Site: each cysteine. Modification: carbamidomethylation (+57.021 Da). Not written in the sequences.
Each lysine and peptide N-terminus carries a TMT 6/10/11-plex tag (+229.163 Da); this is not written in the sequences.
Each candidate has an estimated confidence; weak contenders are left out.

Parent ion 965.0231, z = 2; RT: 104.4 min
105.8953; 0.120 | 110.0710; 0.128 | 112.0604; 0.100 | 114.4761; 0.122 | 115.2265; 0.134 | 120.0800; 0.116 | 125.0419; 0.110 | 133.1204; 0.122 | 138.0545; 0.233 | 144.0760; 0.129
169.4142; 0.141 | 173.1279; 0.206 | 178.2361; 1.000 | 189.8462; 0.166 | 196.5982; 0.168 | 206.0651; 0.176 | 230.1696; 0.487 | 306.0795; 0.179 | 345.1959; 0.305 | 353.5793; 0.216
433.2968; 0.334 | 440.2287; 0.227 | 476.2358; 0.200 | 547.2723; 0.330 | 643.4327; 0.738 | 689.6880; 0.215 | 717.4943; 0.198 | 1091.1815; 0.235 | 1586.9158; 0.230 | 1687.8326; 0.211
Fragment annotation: 643.43 [y4]; 230.17 [cleaved tag]; 433.30 [y2]; 547.27 [b3]; 345.20 [b1]; 476.24 [b2]
Top candidate: DMAPSPETEVPLGK
Confidence: 90%
Formula: C79[13C]8H143N17[15N]2O27S; Error: -0.7 ppm; Matched intensity: 33%; Bond coverage: 5 of 13; Source protein: Microtubule-associated protein (MAP4, A0ABI8AQJ9); Position in protein: 468-481; Taxon: Felis catus; Measured neutral mass: 1928.032 Da; Order not shown by the fragments: P4-V10, P11-L12, G13-K14

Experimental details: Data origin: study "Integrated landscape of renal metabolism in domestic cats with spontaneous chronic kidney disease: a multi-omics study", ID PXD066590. Origin (species): Felis catus. Recorded for this sample: material: kidney cortex. Enzymatic digestion was performed using trypsin. The data come from Orbitrap Fusion Lumos.